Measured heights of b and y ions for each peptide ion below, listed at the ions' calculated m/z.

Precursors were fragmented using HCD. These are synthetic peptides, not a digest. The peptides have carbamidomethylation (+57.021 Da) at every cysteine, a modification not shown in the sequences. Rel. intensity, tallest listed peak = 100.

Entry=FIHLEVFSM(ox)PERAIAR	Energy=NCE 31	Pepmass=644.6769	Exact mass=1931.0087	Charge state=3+
M/Z,Intensity,Annotation
175.119,11,y1
261.160,3,b2
293.693,3,y5(2+)
398.219,73,b3
480.258,3,y8(2+)
511.303,10,b4
523.774,7,y9(2+)
597.308,22,y10(2+)
640.345,10,b5
646.843,29,y11(2+)
711.364,100,y12(2+)
767.906,90,y13(2+)
836.435,61,y14(2+)
886.482,4,b7

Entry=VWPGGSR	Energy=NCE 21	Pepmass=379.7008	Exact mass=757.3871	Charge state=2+
M/Z,Intensity,Annotation
175.119,2,y1
237.127,37,y5(2+)
286.155,30,b2
330.167,3,y6(2+)
376.194,4,y4
473.247,100,y5
659.326,2,y6

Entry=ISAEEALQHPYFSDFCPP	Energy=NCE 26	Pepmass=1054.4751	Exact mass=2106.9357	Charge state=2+
M/Z,Intensity,Annotation
116.071,3,y1
201.123,1,b2
213.123,100,y2
272.160,1,b3
373.154,9,y3
401.203,1,b4
530.246,1,b5
601.283,2,b6
693.838,1,b12(2+)
714.367,1,b7
722.281,1,y6
737.354,1,b13(2+)
794.868,2,b14(2+)
842.425,1,b8
868.402,2,b15(2+)
869.350,1,y7
948.417,1,b16(2+)
979.484,8,b9
996.943,1,b17(2+)
1076.537,1,b10
1129.466,1,y9
1239.600,2,b11
1266.525,1,y10
1386.669,3,b12
1394.583,1,y11
1473.701,1,b13
1507.667,1,y12
1578.705,1,y13
1588.728,3,b14
1735.796,6,b15
1895.827,25,b16

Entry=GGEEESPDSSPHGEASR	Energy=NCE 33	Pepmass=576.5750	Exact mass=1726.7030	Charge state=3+
M/Z,Intensity,Annotation
115.050,14,b2
175.119,5,y1
244.093,22,b3
328.659,4,y6(2+)
333.188,4,y3
373.135,12,b4
377.186,7,y7(2+)
464.218,21,y9(2+)
519.252,17,y5
521.731,13,y10(2+)
570.257,100,y11(2+)
613.773,62,y12(2+)
656.311,11,y6
678.295,12,y13(2+)
742.816,7,y14(2+)
753.364,39,y7
840.396,6,y8
927.428,10,y9
1042.455,7,y10

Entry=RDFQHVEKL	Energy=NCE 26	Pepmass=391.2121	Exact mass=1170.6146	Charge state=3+
M/Z,Intensity,Annotation
132.102,69,y1
260.197,28,y2
272.135,19,b2
313.187,21,y5(2+)
342.664,80,b5(2+)
389.239,16,y3
392.198,26,b6(2+)
419.204,21,b3
450.751,8,y7(2+)
456.720,68,b7(2+)
488.308,13,y4
520.767,38,b8(2+)
547.262,100,b4
625.367,17,y5
684.321,43,b5
783.390,23,b6
912.432,19,b7

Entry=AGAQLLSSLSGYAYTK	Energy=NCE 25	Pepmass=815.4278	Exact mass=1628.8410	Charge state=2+
M/Z,Intensity,Annotation
129.066,2,b2
147.113,3,y1
200.103,13,b3
248.160,11,y2
328.162,23,b4
411.224,13,y3
441.246,38,b5
482.261,13,y4
554.330,32,b6
641.362,9,b7
645.324,4,y5
651.851,1,y12(2+)
702.346,20,y6
715.880,4,y13(2+)
728.394,4,b8
751.398,1,y14(2+)
789.378,34,y7
841.478,4,b9
902.462,16,y8
928.510,3,b10
985.531,1,b11
989.494,33,y9
1076.526,100,y10
1148.595,2,b12
1189.610,60,y11
1219.632,3,b13
1302.694,25,y12
1382.695,2,b14
1430.753,1,y13
1483.743,1,b15
1501.790,1,y14

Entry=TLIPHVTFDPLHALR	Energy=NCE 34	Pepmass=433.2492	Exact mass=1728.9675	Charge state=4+
M/Z,Intensity,Annotation
175.119,17,y1
215.139,34,b2
248.653,74,y4(2+)
281.671,1,b5(2+)
288.203,9,y2
305.195,9,y5(2+)
328.223,1,b3
353.722,96,y6(2+)
359.240,55,y3
411.235,11,y7(2+)
425.276,1,b4
435.907,42,y11(3+)
468.258,41,y12(3+)
484.769,9,y8(2+)
496.299,100,y4
505.953,3,y13(3+)
535.293,21,y9(2+)
562.335,2,b5
584.827,16,y10(2+)
609.383,16,y5
653.357,9,y11(2+)
661.403,1,b6
701.883,4,y12(2+)
706.436,50,y6
821.463,10,y7
968.531,7,y8
1024.546,1,b9
1069.579,13,y9
1168.647,5,y10